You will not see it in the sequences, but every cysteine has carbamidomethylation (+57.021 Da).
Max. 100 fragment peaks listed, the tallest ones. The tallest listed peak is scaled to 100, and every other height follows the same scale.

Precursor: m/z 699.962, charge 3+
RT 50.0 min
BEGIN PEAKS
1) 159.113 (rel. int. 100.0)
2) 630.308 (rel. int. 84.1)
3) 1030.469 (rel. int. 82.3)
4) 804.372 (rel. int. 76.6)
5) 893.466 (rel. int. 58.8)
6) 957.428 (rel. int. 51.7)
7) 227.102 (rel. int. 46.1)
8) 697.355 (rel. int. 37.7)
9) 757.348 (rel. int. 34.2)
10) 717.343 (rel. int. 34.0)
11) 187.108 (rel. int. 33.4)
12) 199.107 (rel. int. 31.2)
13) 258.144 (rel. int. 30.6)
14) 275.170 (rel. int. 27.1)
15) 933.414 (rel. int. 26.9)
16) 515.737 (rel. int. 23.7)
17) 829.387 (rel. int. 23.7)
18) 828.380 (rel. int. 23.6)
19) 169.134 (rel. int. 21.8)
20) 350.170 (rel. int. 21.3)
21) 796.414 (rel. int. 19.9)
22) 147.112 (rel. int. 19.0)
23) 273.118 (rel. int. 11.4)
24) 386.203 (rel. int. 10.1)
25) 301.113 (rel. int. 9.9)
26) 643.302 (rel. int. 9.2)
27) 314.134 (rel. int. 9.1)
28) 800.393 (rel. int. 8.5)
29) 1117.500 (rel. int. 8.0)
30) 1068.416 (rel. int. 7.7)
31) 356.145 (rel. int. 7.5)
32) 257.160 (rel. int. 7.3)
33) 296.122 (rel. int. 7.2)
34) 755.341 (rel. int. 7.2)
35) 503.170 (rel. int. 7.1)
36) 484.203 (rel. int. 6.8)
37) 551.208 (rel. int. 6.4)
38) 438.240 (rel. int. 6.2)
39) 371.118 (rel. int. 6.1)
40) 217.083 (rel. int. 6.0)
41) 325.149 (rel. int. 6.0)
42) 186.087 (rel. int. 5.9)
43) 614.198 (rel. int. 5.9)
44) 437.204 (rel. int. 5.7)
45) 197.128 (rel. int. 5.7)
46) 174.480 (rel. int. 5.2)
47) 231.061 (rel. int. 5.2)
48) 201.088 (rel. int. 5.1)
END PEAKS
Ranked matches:
#1 SVYSGQDDESPESSPEEQK: 99%
PTMs: none; Elemental formula: C85H128N22O40; Theoretical neutral mass: 2096.8658 Da; Source protein: Ankyrin-2 (Ank2, Q8C8R3); Protein's organism: Mus musculus; Precursor neutral mass: 2096.864 Da; Order taken from the database: S1-V2, G5-E9, P15-E17
Explained peaks: 147.112 = y1, 159.113 = a2, 186.087 = internal GQ, 187.108 = b2, 199.107 = internal PE-CO, 217.083 = internal ES, 227.102 = internal PE, 231.061 = internal DD, 257.160 = y2-H2O, 258.144 = y2-NH3, 273.118 = internal SGQ, 275.170 = y2, 296.122 = internal ESP-H2O, 301.113 = internal GQD, 314.134 = internal ESP, 350.170 = b3, 356.145 = internal PEE, 386.203 = y3-H2O, 437.204 = b4, 484.203 = internal PEEQ, 515.737 = y9(2+), 630.308 = y5, 717.343 = y6, 804.372 = y7, 933.414 = y8, 1030.469 = y9, 1068.416 = b10, 1117.500 = y10

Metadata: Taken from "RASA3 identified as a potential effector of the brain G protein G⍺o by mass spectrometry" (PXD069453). Taxonomy: Mus musculus. Conditions of this sample: material: whole brain lysate immunoprecipitate; treatment: control IgG IP; extract: gel plug in-gel tryptic digest. Proteolysis was carried out with trypsin. Analysis was carried out on Q Exactive Plus.